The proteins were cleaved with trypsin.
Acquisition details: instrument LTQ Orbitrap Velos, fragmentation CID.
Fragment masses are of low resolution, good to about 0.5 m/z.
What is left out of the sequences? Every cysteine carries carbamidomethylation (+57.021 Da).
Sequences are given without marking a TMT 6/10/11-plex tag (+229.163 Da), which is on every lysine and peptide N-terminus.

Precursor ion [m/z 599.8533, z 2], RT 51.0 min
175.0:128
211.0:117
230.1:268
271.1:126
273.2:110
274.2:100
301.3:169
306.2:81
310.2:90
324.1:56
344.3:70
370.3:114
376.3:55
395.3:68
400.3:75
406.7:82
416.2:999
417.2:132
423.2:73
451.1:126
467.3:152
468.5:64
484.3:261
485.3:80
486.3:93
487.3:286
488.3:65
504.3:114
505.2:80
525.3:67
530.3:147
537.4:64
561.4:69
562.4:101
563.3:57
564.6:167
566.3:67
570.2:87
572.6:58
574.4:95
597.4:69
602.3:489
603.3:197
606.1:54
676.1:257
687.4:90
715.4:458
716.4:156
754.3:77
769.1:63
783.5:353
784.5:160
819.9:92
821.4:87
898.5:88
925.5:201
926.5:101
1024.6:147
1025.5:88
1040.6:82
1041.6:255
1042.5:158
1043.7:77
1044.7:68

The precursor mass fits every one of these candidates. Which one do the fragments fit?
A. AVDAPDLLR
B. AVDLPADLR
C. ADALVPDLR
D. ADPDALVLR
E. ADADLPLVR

ADADLPLVR (E). b and y ions that find a matching peak: 5 for A, 5 for B, 7 for C, 6 for D and 13 for E.

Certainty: confident, 99%
Peaks accounted for: b2 at 416.2 | b4 at 602.3 | b5 at 715.4 | y7 at 783.5 | b3 at 487.3 | y4 at 484.3 | b7 at 925.5 | b4 13C at 603.3 | b1 at 301.3 | y7 13C at 784.5 | b5 13C at 716.4 | y4-NH3 at 467.3 | b8 at 1024.6 | b2 13C at 417.2 | y1 at 175.0 | a1 at 273.2 | b7 13C at 926.5 | y2 at 274.2 | a5 at 687.4 | y8 at 898.5 | b8 13C at 1025.5 | y4 13C at 485.3 | y5 at 597.4 | b3 13C at 488.3